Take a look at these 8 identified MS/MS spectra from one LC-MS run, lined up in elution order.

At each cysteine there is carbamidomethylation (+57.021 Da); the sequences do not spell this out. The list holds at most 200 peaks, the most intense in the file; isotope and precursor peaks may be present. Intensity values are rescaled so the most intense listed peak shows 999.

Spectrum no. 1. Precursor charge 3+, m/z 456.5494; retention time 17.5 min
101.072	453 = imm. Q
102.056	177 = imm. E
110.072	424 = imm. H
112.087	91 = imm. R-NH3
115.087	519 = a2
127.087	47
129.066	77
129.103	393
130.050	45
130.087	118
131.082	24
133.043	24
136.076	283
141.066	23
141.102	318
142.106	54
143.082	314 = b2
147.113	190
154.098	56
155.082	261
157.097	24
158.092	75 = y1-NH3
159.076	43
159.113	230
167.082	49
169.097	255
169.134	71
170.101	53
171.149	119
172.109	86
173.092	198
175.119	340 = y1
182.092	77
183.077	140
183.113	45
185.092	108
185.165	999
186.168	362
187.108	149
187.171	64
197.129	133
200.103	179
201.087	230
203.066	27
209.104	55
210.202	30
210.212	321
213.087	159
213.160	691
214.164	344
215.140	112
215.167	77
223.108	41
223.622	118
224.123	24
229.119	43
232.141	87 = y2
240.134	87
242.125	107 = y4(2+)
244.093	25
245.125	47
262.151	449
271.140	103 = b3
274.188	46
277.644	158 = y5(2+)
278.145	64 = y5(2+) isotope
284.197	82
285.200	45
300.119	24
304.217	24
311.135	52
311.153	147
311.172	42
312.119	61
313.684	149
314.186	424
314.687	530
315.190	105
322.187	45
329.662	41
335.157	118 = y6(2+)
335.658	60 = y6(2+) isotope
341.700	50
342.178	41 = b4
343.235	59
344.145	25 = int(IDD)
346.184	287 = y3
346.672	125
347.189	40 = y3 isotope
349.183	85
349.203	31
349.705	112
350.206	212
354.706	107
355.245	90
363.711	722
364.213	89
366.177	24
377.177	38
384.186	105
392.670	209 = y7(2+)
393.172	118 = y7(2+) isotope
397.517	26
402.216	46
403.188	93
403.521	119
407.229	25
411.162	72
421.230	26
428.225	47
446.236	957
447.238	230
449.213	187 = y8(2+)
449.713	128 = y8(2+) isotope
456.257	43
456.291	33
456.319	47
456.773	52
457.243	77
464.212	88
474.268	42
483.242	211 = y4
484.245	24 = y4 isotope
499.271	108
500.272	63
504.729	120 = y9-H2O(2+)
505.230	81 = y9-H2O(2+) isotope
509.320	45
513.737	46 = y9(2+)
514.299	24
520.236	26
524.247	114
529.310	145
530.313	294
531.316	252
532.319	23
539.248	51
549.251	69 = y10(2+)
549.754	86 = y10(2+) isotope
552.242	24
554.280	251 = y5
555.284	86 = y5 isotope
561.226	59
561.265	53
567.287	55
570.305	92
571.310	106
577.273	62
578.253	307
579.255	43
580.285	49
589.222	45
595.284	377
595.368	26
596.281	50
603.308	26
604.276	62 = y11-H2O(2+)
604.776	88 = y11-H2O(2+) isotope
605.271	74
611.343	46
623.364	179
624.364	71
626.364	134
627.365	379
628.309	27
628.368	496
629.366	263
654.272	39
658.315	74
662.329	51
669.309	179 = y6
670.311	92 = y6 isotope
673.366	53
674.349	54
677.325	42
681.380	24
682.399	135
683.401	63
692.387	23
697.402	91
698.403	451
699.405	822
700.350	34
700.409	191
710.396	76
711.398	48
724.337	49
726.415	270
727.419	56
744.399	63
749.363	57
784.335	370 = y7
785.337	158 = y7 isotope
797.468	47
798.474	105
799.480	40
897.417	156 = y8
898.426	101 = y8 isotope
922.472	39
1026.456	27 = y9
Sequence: AAQAEIDDAHNGR
Confidence in the match: firm, 99%
Mods: none; Molecular formula: C54H86N20O22; Mass error: +2.8 ppm; Intensity explained: 23%; Peptide ends: one end was not made by the enzyme; Residues the ladder does not order: none

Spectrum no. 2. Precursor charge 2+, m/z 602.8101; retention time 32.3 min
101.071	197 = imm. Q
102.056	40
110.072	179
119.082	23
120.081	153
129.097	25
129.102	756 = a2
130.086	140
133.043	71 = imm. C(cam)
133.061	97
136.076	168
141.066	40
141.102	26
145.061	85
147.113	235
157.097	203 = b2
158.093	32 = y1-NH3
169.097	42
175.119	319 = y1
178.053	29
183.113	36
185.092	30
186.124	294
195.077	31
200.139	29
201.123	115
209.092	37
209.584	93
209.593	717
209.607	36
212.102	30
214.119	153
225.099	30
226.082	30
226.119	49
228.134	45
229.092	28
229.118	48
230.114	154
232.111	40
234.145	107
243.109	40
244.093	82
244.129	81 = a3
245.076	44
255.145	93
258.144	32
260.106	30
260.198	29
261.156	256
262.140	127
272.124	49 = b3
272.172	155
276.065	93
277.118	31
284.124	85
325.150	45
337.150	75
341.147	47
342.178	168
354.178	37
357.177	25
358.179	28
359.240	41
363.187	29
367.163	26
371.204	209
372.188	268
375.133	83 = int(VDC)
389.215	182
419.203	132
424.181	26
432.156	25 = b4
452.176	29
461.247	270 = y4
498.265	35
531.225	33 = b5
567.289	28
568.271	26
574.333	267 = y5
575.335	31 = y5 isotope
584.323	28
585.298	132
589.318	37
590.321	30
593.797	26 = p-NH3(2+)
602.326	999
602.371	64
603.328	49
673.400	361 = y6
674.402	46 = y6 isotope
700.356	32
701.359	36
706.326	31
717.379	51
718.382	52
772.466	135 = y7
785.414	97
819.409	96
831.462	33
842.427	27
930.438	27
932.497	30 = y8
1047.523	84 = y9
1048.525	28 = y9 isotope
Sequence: GVDCVVLGTQR with an M+1 precursor
Confidence in the match: good, 90%
Mods: only the fixed ones; Molecular formula: C49H86N16O17S; Intensity explained: 29%; Residues the ladder does not order: G1-V2, G8-Q10

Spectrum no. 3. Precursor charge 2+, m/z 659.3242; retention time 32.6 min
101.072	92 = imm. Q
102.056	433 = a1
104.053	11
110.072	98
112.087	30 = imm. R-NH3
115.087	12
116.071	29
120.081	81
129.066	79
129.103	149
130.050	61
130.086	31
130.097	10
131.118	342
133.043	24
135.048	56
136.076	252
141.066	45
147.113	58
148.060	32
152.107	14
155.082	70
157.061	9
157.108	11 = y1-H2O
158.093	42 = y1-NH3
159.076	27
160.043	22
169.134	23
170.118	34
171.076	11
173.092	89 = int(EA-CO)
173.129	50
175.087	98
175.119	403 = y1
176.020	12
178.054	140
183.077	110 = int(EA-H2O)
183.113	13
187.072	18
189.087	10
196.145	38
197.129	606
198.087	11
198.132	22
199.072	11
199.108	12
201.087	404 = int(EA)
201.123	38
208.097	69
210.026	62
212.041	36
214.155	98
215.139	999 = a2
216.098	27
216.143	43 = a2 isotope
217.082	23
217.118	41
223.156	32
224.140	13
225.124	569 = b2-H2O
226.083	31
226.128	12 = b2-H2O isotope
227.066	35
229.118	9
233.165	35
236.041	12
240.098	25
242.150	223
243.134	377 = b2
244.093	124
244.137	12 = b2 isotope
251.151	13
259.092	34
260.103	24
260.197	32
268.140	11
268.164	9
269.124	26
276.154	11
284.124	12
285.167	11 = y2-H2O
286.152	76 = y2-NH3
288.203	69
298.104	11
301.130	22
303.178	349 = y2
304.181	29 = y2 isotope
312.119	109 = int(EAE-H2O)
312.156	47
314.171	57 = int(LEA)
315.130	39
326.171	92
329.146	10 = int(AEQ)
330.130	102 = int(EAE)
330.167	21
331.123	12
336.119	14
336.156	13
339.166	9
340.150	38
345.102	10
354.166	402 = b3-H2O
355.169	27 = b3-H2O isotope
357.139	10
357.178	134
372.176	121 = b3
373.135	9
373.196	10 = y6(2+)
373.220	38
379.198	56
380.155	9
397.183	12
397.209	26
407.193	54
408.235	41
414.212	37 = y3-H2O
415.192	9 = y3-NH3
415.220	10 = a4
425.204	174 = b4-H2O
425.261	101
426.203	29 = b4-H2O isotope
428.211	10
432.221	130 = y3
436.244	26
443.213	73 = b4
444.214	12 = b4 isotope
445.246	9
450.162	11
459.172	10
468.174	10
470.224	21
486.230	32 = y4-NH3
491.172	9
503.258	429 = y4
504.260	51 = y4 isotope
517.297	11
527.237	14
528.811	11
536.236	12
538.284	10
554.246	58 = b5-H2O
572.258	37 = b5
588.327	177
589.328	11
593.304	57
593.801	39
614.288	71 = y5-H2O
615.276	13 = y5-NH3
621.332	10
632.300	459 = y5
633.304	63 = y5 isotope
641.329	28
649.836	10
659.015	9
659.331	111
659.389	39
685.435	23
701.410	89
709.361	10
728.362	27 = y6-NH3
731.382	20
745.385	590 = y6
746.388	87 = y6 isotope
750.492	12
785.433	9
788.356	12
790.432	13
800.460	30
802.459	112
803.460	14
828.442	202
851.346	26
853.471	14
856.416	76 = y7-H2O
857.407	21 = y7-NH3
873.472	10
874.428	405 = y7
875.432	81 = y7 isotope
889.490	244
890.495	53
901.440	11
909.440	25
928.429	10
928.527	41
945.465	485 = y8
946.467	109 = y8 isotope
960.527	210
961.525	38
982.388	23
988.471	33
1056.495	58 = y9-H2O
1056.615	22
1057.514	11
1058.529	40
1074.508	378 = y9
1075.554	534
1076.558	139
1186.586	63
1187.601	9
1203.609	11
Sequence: ELEAELEAEQR with an M+1 precursor
Confidence in the match: firm, 99%
Mods: none; Molecular formula: C54H89N15O23; Intensity explained: 55%; Residues the ladder does not order: E1-L2

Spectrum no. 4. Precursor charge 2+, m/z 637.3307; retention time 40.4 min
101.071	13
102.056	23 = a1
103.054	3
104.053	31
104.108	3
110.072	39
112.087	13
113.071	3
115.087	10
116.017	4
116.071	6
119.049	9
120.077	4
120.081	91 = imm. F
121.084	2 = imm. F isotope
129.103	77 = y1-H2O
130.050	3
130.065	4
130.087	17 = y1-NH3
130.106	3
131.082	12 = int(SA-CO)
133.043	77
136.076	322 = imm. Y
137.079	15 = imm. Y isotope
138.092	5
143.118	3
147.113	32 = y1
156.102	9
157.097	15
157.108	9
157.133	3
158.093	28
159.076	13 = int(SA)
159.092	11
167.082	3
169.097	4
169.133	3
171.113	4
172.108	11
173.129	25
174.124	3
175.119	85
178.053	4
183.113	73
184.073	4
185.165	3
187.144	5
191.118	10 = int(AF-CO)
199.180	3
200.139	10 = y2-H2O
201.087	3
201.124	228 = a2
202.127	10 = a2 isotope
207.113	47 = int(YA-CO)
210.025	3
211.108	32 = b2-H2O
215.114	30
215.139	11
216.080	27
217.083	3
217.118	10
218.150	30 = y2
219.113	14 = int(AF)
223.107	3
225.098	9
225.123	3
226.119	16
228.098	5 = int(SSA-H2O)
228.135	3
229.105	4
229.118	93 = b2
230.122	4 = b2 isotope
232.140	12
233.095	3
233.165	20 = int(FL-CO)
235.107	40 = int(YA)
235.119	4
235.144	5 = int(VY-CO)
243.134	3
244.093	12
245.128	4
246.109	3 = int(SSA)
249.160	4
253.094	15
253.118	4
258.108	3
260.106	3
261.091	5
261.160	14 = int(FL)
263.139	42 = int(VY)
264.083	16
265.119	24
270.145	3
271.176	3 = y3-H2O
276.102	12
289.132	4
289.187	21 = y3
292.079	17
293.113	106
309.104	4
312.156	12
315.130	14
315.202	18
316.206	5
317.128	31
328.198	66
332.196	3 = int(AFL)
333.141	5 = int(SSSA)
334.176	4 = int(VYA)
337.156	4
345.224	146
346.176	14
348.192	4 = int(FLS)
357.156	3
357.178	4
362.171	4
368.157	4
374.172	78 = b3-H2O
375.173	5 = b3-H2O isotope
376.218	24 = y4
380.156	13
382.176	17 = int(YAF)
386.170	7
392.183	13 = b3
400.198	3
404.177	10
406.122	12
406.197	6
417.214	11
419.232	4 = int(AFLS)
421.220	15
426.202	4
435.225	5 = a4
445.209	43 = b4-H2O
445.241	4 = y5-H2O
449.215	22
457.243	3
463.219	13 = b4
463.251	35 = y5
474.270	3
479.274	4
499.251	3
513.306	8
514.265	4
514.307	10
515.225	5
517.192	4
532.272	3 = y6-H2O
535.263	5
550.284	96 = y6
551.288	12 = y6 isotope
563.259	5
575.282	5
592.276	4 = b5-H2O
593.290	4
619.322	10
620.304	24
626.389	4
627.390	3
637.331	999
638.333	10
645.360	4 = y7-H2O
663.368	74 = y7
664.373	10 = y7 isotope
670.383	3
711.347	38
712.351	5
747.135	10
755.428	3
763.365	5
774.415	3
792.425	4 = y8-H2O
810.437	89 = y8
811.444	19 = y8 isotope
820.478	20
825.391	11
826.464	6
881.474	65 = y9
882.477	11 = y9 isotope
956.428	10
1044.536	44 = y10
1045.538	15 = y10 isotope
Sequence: EVYAFLSSSAAK with an M+1 precursor
Confidence in the match: firm, 99%
Mods: none; Molecular formula: C58H89N13O19; Intensity explained: 43%; Residues the ladder does not order: E1-V2

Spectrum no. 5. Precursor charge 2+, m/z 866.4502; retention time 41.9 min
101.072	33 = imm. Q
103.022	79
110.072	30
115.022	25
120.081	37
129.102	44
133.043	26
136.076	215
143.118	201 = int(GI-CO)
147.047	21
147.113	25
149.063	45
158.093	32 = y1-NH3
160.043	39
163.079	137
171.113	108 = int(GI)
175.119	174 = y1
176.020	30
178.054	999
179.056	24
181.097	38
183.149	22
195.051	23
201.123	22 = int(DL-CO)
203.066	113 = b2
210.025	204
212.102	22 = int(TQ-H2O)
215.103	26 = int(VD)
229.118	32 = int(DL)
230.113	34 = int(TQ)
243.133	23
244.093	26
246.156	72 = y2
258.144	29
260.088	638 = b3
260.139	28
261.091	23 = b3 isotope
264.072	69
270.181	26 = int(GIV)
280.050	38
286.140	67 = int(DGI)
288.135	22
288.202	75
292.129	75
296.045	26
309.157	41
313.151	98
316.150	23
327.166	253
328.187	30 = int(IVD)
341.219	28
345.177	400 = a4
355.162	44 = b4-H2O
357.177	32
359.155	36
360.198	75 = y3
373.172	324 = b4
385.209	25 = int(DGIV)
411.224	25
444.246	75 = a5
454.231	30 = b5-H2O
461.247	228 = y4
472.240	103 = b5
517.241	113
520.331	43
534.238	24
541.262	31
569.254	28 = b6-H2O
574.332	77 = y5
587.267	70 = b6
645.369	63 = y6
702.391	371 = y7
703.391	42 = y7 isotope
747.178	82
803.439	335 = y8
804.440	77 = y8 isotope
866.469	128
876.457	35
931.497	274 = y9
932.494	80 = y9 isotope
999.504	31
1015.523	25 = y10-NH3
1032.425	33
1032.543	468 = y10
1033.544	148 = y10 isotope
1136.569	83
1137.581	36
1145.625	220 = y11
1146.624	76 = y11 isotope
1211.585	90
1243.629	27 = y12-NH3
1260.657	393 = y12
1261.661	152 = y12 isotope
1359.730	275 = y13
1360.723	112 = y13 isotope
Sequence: SDGIVDLTQTGAITNAR
Confidence in the match: firm, 99%
Mods: none; Molecular formula: C71H122N22O28; Mass error: +3.4 ppm; Intensity explained: 63%; Peptide ends: one end was not made by the enzyme; Residues the ladder does not order: S1-D2

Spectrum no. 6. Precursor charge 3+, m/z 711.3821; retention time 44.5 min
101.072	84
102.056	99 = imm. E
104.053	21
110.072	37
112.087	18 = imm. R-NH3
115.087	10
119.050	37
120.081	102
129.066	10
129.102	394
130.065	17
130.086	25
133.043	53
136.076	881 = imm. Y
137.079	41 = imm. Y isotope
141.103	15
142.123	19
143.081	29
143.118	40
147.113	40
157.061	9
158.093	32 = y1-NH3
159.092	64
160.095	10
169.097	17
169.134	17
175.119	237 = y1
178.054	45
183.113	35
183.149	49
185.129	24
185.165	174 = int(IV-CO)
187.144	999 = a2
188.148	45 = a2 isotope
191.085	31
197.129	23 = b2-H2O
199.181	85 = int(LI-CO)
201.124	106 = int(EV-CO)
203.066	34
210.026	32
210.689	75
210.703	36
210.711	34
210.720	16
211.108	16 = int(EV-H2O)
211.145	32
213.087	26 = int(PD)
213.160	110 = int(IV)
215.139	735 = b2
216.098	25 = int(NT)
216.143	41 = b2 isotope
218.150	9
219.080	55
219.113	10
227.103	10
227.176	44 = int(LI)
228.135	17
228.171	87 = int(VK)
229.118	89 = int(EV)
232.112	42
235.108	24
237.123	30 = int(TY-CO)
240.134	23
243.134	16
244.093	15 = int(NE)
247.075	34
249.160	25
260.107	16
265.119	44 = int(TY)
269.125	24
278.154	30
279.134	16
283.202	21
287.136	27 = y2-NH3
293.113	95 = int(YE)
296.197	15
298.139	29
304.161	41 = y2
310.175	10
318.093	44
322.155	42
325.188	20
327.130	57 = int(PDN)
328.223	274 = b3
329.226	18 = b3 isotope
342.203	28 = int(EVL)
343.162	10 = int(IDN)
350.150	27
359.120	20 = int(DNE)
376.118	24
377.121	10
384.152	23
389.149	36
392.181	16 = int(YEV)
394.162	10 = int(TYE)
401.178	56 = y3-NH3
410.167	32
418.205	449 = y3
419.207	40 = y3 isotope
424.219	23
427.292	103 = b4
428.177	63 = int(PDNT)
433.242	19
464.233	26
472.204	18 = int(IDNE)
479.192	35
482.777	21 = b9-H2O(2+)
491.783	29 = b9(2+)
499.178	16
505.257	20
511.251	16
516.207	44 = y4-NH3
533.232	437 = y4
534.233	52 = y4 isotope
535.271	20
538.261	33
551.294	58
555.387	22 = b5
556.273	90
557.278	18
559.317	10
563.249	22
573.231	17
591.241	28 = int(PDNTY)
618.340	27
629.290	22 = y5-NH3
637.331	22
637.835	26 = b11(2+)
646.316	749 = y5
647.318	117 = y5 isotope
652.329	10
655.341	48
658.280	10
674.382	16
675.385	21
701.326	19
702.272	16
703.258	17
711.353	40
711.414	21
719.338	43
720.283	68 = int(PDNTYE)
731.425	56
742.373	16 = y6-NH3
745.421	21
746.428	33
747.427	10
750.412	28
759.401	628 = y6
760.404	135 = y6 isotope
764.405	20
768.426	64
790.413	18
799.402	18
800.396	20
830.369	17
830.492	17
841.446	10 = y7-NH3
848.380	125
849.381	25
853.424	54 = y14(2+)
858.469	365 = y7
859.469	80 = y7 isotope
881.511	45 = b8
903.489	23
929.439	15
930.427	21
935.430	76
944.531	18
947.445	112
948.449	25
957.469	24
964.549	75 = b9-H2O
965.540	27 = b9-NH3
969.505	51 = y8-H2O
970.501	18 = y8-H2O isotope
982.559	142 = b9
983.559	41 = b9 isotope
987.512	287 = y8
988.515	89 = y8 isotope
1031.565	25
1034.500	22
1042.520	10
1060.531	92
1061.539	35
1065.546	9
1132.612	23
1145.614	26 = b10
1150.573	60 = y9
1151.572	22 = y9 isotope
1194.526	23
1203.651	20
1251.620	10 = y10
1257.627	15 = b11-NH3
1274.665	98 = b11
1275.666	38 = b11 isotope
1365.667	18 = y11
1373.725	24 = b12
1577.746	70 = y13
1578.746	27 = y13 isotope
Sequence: TLIVKPDNTYEVLIDNER
Confidence in the match: firm, 99%
Mods: none; Molecular formula: C94H154N24O32; Mass error: +3.9 ppm; Intensity explained: 70%; Peptide ends: one end was not made by the enzyme; Residues the ladder does not order: T1-L2, P6-D7

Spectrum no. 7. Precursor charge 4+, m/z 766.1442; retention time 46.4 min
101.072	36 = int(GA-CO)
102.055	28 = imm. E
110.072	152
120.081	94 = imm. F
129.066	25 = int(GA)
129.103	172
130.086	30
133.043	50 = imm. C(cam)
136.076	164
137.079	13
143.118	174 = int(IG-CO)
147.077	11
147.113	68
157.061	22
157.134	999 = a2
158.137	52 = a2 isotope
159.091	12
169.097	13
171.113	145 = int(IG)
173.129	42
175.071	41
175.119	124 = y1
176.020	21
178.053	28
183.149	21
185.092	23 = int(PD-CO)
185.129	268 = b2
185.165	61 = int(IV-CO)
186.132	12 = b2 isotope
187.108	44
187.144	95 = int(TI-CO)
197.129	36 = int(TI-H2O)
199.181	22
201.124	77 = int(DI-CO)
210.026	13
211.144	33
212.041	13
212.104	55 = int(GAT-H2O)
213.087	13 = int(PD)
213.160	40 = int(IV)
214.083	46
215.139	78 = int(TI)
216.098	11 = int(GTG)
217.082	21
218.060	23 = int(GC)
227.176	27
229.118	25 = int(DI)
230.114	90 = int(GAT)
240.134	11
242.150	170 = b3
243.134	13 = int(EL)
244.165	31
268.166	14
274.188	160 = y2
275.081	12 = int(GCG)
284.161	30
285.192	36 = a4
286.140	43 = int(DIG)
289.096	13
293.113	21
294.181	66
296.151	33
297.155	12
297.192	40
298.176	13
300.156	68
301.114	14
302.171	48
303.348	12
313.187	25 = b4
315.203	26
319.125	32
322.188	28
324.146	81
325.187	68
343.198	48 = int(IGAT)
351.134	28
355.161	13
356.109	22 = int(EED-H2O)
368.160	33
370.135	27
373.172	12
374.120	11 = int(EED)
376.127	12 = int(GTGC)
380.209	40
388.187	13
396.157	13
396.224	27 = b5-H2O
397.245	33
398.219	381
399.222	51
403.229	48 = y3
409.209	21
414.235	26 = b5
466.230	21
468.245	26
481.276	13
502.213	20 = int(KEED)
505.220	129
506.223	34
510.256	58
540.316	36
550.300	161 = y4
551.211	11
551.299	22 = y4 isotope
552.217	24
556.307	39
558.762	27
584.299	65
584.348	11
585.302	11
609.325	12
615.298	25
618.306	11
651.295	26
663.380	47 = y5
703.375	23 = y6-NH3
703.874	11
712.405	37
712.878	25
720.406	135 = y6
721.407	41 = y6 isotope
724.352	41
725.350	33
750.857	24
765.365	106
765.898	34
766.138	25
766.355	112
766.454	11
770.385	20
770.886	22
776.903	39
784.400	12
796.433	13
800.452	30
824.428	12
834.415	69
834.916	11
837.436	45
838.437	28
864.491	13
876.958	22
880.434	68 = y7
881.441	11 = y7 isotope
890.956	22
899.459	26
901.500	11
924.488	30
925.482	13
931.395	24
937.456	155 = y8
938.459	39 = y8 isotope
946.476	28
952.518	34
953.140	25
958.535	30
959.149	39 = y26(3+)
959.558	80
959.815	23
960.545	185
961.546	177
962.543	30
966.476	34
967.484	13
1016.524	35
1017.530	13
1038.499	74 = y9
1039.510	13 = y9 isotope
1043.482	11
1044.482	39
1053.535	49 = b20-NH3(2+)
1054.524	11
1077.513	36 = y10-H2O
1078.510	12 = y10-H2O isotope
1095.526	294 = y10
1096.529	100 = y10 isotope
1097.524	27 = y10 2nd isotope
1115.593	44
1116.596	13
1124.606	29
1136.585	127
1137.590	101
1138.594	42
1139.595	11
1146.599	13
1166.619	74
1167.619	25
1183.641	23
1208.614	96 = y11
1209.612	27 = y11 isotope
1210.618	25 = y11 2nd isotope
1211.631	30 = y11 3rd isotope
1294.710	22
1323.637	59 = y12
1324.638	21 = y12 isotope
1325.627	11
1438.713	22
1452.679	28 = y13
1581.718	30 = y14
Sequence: AIGATIVNRPDELKEEDIGTGCGLFEVR with an M+2 precursor
Confidence in the match: good, 95%
Mods: only the fixed ones; Molecular formula: C131H215N37O45S; Intensity explained: 49%; Residues the ladder does not order: A1-I2, I6-K14

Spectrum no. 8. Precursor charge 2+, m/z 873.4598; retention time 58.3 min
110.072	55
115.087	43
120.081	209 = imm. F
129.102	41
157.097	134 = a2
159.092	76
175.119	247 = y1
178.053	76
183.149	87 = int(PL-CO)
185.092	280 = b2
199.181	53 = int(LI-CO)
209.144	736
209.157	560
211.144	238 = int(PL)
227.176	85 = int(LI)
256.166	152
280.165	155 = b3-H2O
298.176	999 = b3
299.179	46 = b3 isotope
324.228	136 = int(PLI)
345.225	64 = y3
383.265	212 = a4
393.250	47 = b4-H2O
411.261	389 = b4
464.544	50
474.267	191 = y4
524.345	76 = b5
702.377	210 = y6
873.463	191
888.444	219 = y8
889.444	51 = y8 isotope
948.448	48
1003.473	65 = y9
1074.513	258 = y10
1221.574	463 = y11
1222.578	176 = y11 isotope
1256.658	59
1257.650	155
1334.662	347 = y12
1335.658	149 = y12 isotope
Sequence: SPLIIFADADLDEAVR with an M+1 precursor
Confidence in the match: firm, 99%
Mods: none; Molecular formula: C78H125N19O26; Intensity explained: 71%; Residues the ladder does not order: S1-P2, A9-D10, L11-D12, A14-V15

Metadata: Sample species: Macrostomum lignano. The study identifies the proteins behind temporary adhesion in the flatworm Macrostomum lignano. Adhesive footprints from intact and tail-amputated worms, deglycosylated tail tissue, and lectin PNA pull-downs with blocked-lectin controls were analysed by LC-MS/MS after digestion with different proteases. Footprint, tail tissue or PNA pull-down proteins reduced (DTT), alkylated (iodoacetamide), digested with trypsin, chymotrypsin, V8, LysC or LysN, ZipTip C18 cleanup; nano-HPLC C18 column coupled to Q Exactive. Conditions of this sample: strain: DV1; material: tail tissue; extract: deglycosylated. The protease used was trypsin. Peptides were fragmented with HCD and the spectra were recorded on Q Exactive.